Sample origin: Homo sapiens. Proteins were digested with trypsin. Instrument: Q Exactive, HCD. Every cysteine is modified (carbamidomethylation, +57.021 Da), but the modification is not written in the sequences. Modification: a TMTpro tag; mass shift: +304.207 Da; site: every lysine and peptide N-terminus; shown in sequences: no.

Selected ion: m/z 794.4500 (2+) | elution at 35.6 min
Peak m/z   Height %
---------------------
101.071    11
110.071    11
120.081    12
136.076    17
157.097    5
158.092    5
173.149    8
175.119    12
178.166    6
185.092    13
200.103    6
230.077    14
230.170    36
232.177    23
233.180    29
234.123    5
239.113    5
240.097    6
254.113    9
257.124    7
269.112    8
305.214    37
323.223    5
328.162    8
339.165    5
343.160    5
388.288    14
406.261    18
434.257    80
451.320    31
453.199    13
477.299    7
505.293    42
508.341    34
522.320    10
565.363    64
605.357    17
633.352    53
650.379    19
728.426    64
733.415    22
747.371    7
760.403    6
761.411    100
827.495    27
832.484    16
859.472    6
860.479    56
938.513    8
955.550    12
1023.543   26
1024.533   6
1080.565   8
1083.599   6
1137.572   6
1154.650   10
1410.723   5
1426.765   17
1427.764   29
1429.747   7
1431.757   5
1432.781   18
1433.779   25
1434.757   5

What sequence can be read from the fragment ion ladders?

The precursor m/z of 794.4500 at charge 2+ translates to a neutral mass of 1586.885 Da.

Here is the y series, read from the C-terminus and starting from water plus a proton (19.018):
y1 451.320: +432.302 = K(+304.21)
y2 508.341: +57.021 = G
y3 565.363: +57.022 = G
y4 728.426: +163.063 = Y
y5 827.495: +99.069 = V
y6 955.550: +128.055 = Q
y8 1154.650: +199.100 = a gap that could be A + Q
What remains between the final y ion and the whole peptide (MH+)? 433.24 = E with the terminal +304.21

b ions: N-terminus first, starting mass one proton (1.007):
b1 434.257: +433.250 = E with the terminal +304.21
b2 505.293: +71.036 = A
b3 633.352: +128.059 = Q
b4 761.411: +128.059 = Q
b5 860.479: +99.068 = V
b6 1023.543: +163.064 = Y
b7 1080.565: +57.022 = G
What remains between the final b ion and the whole peptide (MH+, less water)? 489.32 = a gap that could be G + K(+304.21)

EAQQVYGGK matches; calculated mass 1586.891 Da.

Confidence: 0.99
Explained peaks: y1 +K at 451.320, y2 +G at 508.341, y3 +G at 565.363, y4 +Y at 728.426, y5 +V at 827.495, y6 +Q at 955.550, y8 +AQ at 1154.650, b1 +E at 434.257, b2 +A at 505.293, b3 +Q at 633.352, b4 +Q at 761.411, b5 +V at 860.479, b6 +Y at 1023.543, b7 +G at 1080.565, a1 at 406.261, a2 at 477.299, a3 at 605.357, a4 at 733.415, a5 at 832.484, int AQ at 200.103, int QQ at 257.124, int AQQ at 328.162, Q immonium at 101.071, Y immonium at 136.076, cleaved tag at 305.214